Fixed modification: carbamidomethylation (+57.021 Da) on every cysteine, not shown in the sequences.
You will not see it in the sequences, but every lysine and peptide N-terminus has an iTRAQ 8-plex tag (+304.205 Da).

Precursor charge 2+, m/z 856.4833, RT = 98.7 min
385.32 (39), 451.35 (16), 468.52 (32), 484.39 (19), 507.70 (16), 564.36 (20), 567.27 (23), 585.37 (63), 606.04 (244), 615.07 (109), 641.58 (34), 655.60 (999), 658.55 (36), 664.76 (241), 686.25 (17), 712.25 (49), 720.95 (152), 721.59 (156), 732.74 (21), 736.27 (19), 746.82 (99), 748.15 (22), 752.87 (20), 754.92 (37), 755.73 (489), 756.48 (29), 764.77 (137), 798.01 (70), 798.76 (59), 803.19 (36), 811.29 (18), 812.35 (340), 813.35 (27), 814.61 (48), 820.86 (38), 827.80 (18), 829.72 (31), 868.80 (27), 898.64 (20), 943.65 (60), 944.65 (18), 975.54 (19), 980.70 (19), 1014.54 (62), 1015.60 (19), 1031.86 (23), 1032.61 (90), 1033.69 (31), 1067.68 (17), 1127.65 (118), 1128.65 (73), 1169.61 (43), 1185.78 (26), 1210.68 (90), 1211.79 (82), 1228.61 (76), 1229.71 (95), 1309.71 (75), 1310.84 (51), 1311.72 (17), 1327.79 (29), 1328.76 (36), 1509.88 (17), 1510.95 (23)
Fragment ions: 385.32: y4; 484.39: y5; 585.37: y6; 898.64: y9; 1014.54: b6; 1127.65: b7; 1228.61: b8; 1327.79: b9; 1509.88: b11; 567.27: y6-H2O; 1210.68: b8-H2O; 1309.71: b9-H2O; 1015.60: b6 M+1; 1128.65: b7 M+1; 1211.79: b8-H2O M+1
Top candidate: YFAQEALTVLS(-h2o)LA (prob. 0.85) / other (prob. 0.15)
Mods: dehydration on S11
Formula: C74[13C]7H126N17[15N]O22
Precursor error: +1.2 ppm
Matched intensity: 16%
Neutral mass: 1710.952 Da

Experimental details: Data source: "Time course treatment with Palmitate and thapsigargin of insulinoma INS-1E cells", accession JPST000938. The sample is from Rattus rattus. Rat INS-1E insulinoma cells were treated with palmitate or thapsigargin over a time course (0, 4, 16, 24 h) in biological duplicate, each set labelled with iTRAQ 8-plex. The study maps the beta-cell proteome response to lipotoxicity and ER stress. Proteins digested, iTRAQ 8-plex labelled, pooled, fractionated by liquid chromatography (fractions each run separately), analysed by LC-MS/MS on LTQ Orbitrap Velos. Recorded for this sample: material: INS-1E insulinoma cells; strain: INS-1E. Protease used: trypsin. The measurements used LTQ Orbitrap Velos as the mass spectrometer and CID for fragmentation. Fragment m/z values are accurate only to about 0.5.